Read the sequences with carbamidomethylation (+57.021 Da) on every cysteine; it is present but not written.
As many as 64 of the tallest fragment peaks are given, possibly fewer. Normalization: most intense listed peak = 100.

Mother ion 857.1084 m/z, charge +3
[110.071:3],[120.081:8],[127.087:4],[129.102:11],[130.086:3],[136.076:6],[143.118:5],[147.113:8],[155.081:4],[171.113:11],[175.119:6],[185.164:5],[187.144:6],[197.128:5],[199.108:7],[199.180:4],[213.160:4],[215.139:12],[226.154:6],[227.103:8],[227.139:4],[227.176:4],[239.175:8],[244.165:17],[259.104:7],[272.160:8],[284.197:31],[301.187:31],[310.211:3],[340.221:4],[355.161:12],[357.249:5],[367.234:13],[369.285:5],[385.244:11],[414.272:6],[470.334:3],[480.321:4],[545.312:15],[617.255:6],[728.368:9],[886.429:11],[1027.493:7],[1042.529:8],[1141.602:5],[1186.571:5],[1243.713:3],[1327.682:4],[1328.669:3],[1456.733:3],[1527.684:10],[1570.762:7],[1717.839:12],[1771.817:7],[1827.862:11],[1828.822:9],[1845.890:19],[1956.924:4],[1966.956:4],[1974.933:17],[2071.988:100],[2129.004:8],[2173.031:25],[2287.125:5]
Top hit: LGILTPEQFDQWVRPEDMLGPK, probability 99%
PTMs: none | Error: -0.5 ppm | Intensity explained: 76% | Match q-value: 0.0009 | Measured neutral mass: 2568.303 Da
Fragment assignments:
[110.071:3] unknown,[120.081:8] immonium F,[127.087:4] int(GP-28),[129.102:11] y1-18,[130.086:3] y1-17,[136.076:6] unknown,[143.118:5] a2,[147.113:8] y1,[155.081:4] int(GP),[171.113:11] b2,[175.119:6] unknown,[185.164:5] unknown,[187.144:6] int(LT-28),[197.128:5] int(LT-18),[199.108:7] int(TP),[199.180:4] int(IL-28),[213.160:4] unknown,[215.139:12] int(LT),[226.154:6] y2-18,[227.103:8] int(PE),[227.139:4] y2-17,[227.176:4] int(IL),[239.175:8] unknown,[244.165:17] y2,[259.104:7] unknown,[272.160:8] unknown,[284.197:31] b3,[301.187:31] y3,[310.211:3] unknown,[340.221:4] unknown,[355.161:12] int(PEQ),[357.249:5] unknown,[367.234:13] unknown,[369.285:5] unknown,[385.244:11] int(GILT),[414.272:6] y4,[470.334:3] unknown,[480.321:4] b5-18,[545.312:15] y5,[617.255:6] int(PEQFD),[728.368:9] y12(2+),[886.429:11] y8,[1027.493:7] y17-18(2+),[1042.529:8] y9,[1141.602:5] y10,[1186.571:5] unknown,[1243.713:3] unknown,[1327.682:4] y11,[1328.669:3] unknown,[1456.733:3] unknown,[1527.684:10] unknown,[1570.762:7] y13,[1717.839:12] y14,[1771.817:7] unknown,[1827.862:11] unknown,[1828.822:9] unknown,[1845.890:19] y15,[1956.924:4] y16-18,[1966.956:4] unknown,[1974.933:17] y16,[2071.988:100] y17,[2129.004:8] unknown,[2173.031:25] y18,[2287.125:5] unknown

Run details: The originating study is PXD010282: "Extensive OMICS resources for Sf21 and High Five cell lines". The study's record names Spodoptera frugiperda and Trichoplusia ni. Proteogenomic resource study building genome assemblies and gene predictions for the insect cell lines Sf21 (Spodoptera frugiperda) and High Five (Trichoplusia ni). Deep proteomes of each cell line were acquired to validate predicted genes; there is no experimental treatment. For digestion, trypsin was used. The software merged each recognised isotope cluster into one peak at charge 1.